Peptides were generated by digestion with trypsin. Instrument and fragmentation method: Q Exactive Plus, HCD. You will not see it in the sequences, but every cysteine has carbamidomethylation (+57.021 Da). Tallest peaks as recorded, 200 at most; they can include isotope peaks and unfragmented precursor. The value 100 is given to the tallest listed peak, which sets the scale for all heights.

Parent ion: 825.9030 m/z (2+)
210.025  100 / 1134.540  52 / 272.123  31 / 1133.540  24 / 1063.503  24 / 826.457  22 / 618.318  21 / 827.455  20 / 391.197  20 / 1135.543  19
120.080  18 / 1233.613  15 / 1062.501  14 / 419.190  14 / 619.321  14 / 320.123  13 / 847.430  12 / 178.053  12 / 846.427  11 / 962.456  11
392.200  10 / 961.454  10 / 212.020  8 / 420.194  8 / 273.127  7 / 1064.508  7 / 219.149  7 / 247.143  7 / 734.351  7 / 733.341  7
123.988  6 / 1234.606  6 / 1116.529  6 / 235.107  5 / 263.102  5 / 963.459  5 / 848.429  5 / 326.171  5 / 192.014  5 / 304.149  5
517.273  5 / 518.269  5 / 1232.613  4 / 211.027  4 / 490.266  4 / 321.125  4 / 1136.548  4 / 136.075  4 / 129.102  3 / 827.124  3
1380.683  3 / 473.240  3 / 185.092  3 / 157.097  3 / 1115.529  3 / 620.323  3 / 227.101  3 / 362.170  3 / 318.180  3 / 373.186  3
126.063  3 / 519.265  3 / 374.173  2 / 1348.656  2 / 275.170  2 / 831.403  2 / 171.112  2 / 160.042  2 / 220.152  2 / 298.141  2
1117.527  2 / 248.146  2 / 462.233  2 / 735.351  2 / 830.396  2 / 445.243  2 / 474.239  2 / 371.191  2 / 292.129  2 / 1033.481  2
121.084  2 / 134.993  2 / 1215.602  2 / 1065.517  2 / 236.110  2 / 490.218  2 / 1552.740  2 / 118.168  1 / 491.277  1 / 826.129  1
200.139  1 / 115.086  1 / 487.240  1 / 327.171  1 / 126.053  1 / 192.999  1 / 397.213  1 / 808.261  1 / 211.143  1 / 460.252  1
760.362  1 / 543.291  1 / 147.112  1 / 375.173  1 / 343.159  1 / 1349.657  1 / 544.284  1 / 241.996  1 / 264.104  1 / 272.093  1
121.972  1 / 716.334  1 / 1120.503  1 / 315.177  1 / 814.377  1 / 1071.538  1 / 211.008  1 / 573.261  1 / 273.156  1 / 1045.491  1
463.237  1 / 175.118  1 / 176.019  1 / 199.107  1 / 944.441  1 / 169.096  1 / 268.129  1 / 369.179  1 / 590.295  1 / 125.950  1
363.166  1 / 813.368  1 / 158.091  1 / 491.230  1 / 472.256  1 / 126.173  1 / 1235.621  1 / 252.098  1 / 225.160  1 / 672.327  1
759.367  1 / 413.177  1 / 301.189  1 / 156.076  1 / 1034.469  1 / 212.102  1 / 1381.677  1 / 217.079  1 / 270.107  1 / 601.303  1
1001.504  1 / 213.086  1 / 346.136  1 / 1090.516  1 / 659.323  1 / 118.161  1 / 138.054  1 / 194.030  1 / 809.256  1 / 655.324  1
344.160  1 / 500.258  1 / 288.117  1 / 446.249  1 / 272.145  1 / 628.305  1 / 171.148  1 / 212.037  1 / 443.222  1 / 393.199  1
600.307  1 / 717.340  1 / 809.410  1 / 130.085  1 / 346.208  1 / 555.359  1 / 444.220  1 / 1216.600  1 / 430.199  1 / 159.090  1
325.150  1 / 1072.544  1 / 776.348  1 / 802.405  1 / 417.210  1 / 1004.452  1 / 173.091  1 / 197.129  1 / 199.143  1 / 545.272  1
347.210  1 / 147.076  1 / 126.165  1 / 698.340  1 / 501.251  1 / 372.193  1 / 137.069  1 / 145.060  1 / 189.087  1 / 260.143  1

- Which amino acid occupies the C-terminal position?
  Threonine (T).

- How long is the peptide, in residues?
  Residue count: 16.

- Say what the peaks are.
  y3 +PST (304.15) | y4 +R (460.25) | y5 +G (517.27) | y6 +T (618.32) | y7 +D (733.34) | y8 +L (846.43) | y9 +D (961.45) | y10 +T (1062.50) | y11 +A (1133.54) | y12 +V (1232.61) | b2 +VG (157.10) | b3 +D (272.12) | b4 +F (419.19) | b10 (1033.48) | b11 +T (1134.54) | y2-H2O (189.09) | y4-NH3 (443.22) | y6-H2O (600.31) | y11-H2O (1115.53) | b7-H2O (672.33) | b11-H2O (1116.53) | a2 (129.10) | a4 (391.20) | VA internal (171.11) | AT internal (173.09) | PS internal (185.09) | TD internal (217.08) | FV-CO internal (219.15) | DF-CO internal (235.11) | FV internal (247.14) | DF internal (263.10) | ATD-H2O internal (270.11) | ATD internal (288.12) | TGR internal (315.18) | FVA internal (318.18) | GDF internal (320.12) | DFV internal (362.17) | immonium F (120.08) | immonium F+i (121.08) | FV-CO internal+i (220.15) | DF-CO internal+i (236.11) | FV internal+i (248.15) | DF internal+i (264.10) | b3+i (273.13) | GDF internal+i (321.13) | a4+i (392.20) | a4+2i (393.20) | b4+i (420.19) | y6+i (619.32) | y6+2i (620.32) | y8+i (847.43) | y8+2i (848.43) | y9+i (962.46) | y9+2i (963.46) | b11-H2O+i (1117.53) | b11+i (1135.54) | b11+2i (1136.55)

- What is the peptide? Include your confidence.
  VGDFVATDLDTGRPST
Match probability: 99%

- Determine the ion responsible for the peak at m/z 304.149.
  Identity of m/z 304.149: y3 - the last 3 residues (PST), charge 1+.

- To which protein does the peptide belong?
  Desmoglein-1 (DSG1, Q02413), residues 404 to 419.

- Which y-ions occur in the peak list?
  y3, y4, y5, y6, y7, y8, y9, y10, y11 and y12.

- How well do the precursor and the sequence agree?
  The theoretical value, m/z 825.9021, yields a relative error of +1.1 ppm.